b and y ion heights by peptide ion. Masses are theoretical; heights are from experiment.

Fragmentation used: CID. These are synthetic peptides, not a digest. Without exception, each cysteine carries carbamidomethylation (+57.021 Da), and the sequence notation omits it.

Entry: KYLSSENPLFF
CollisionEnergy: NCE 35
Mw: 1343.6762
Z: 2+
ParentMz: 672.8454
# Product m/z,Height,annotation
1032.536,100,b9
590.306,70,b10++
313.155,52,y2
822.399,26,b7
523.292,22,y4
516.772,13,b9++
1179.604,11,b10
940.441,10,y8
637.334,10,y5
708.356,7,b6
405.250,7,b3
492.282,6,b4
853.409,5,y7
460.230,4,b8++
579.314,3,b5
1053.525,3,y9
411.703,1,b7++
919.452,1,b8
766.377,1,y6
292.166,1,b2
426.239,1,y3
1216.589,1,y10
290.160,1,b5++
$$$$

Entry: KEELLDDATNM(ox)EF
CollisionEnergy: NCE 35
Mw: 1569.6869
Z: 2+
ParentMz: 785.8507
# Product m/z,Height,annotation
703.311,100,b12++
613.356,74,b5
728.292,63,y6
728.383,63,b6
958.346,54,y8
843.319,50,y7
843.409,50,b7
914.447,47,b8
1015.494,41,b9
657.255,36,y5
1276.573,26,b11
1129.537,26,b10
638.790,25,b11++
1071.430,25,y9
556.207,22,y4
500.271,16,b4
442.164,14,y3
1184.514,10,y10
387.187,5,b3
295.129,4,y2
1313.557,4,y11
1405.615,3,b12
565.272,2,b10++
258.145,2,b2
457.727,1,b8++
422.208,1,b7++
508.251,1,b9++
$$$$

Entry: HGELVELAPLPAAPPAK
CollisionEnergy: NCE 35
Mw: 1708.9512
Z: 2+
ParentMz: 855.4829
# Product m/z,Height,annotation
1298.710,100,b13
932.556,96,y10
1174.683,73,y12
778.409,72,b7
412.255,68,y4
861.519,63,y9
651.382,48,y7
1045.641,46,y11
536.283,38,b5
1273.751,34,y13
1059.583,34,b10
665.325,32,b6
849.446,32,b8
1386.836,17,y14
437.214,15,b4
1515.878,13,y15
1227.673,11,b12
483.293,10,y5
1156.636,7,b11
1572.900,6,y16
324.130,6,b3
315.203,5,y3
764.466,4,y8
637.379,3,y13++
1395.763,3,b14
1563.853,2,b16
649.859,2,b13++
554.330,1,y6
786.953,1,y16++
946.499,1,b9
523.324,1,y11++
614.340,1,b12++
578.822,1,b11++
530.295,1,b10++
746.912,1,b15++
425.227,1,b8++
698.385,1,b14++
473.753,1,b9++
782.430,1,b16++
466.782,1,y10++
431.263,1,y9++
$$$$

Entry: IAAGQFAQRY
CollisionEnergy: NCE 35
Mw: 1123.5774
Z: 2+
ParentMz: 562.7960
# Product m/z,Height,annotation
684.346,100,y5
940.464,93,y8
537.278,60,y4
869.426,59,y7
812.405,23,y6
787.410,20,b8
588.314,20,b6
1011.501,16,y9
659.351,14,b7
943.511,5,b9
406.706,4,y6++
435.217,2,y7++
470.735,2,y8++
342.677,1,y5++
185.128,1,b2
$$$$

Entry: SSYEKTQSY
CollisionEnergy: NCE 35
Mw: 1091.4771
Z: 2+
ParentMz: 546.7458
# Product m/z,Height,annotation
459.714,100,y7++
824.378,36,b7
918.420,36,y7
755.357,35,y6
911.411,28,b8
626.314,28,y5
269.113,25,y2
456.209,17,b8++
467.177,16,b4
182.081,14,y1
175.071,9,b2
498.219,9,y4
696.320,5,b6
503.230,5,y8++
595.272,5,b5
338.135,4,b3
397.172,3,y3
412.693,1,b7++
378.182,1,y6++
1005.452,1,y8
348.664,1,b6++
298.140,1,b5++
$$$$

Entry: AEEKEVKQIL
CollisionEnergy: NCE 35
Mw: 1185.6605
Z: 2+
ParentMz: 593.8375
# Product m/z,Height,annotation
528.290,100,b9++
686.336,63,b6
493.798,54,y8++
814.430,27,b7
501.340,21,y4
471.748,18,b8++
942.489,14,b8
729.451,13,y6
201.087,11,b2
245.186,10,y2
857.545,9,y7
330.130,8,b3
587.267,7,b5
373.245,6,y3
986.588,6,y8
458.225,6,b4
429.276,5,y7++
407.719,4,b7++
558.319,4,y9++
600.408,4,y5
1055.573,2,b9
294.137,1,b5++
365.229,1,y6++
$$$$

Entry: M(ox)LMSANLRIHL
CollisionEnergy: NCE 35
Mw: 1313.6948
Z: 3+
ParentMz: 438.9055
# Product m/z,Height,annotation
527.795,100,y9++
462.275,55,y8++
584.337,22,y10++
261.127,13,b2
392.167,8,b3
592.307,8,b10++
383.240,4,y6++
382.245,2,y3
326.219,2,y5++
269.161,2,y2
538.346,1,y4
523.778,1,b9++
132.102,1,y1
467.236,1,b8++
651.430,1,y5
479.199,1,b4
765.473,1,y6
550.236,1,b5
923.542,1,y8
836.510,1,y7
1046.549,1,b9
664.279,1,b6
933.464,1,b8
777.363,1,b7
1054.583,1,y9
135.084,1,y2++
$$$$

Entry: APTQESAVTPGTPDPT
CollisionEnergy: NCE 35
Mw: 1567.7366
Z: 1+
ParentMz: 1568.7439
# Product m/z,Height,annotation
1352.633,100,b14
785.368,80,y8
1140.553,77,b12
684.320,75,y7
885.431,60,b9
784.384,28,b8
685.315,12,b7
1039.505,8,b11
884.436,7,y9
614.278,6,b6
955.473,4,y10
1042.505,4,y11
1449.686,4,b15
1299.606,3,y13
527.246,3,b5
982.484,3,b10
1400.654,2,y14
1171.548,2,y12
1497.707,2,y15
587.267,1,y6
1237.606,1,b13
530.246,1,y5
$$$$

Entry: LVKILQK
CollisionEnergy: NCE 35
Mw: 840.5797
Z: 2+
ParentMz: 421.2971
# Product m/z,Height,annotation
629.434,100,y5
315.221,29,y5++
501.340,28,y4
213.160,17,b2
364.755,12,y6++
388.255,12,y3
695.481,11,b6
454.339,8,b4
728.503,7,y6
567.423,6,b5
147.113,5,y1
275.171,3,y2
341.255,3,b3
284.215,1,b5++
251.173,1,y4++
348.244,1,b6++
$$$$

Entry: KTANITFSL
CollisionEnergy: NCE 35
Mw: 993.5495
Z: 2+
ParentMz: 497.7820
# Product m/z,Height,annotation
528.314,100,b5
776.430,87,b7
467.250,81,y4
863.462,62,b8
219.134,54,y2
629.362,40,b6
432.235,39,b8++
366.202,28,y3
415.230,13,b4
580.334,12,y5
765.414,5,y7
694.377,5,y6
301.187,4,b3
230.150,2,b2
388.719,2,b7++
866.462,1,y8
315.184,1,b6++
208.119,1,b4++
$$$$

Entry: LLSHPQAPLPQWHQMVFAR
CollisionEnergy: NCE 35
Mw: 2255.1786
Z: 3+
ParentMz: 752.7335
# Product m/z,Height,annotation
903.467,100,y15++
650.324,42,y10++
957.552,29,b9
623.333,26,y5
888.451,21,y7
1015.513,14,y17++
451.266,13,b4
790.911,10,y13++
817.434,10,b14++
1074.530,10,y8
1041.541,8,b18++
1182.663,8,b11
492.293,7,y4
684.875,7,b12++
844.468,7,b8
393.224,7,y3
1299.641,7,y10
676.378,7,b6
932.488,7,b16++
537.769,7,y8++
1006.022,6,b17++
444.729,6,y7++
1368.742,5,b12
854.941,5,y14++
882.954,4,b15++
706.866,3,y11++
376.200,3,y6++
591.835,3,b11++
227.175,3,b2
1202.589,2,y9
226.137,2,b4++
747.415,2,b7
479.279,2,b9++
374.211,2,b7++
312.170,2,y5++
246.156,1,y2
246.650,1,y4++
1509.778,1,y12
1580.815,1,y13
753.404,1,b13++
548.319,1,b5
314.207,1,b3
$$$$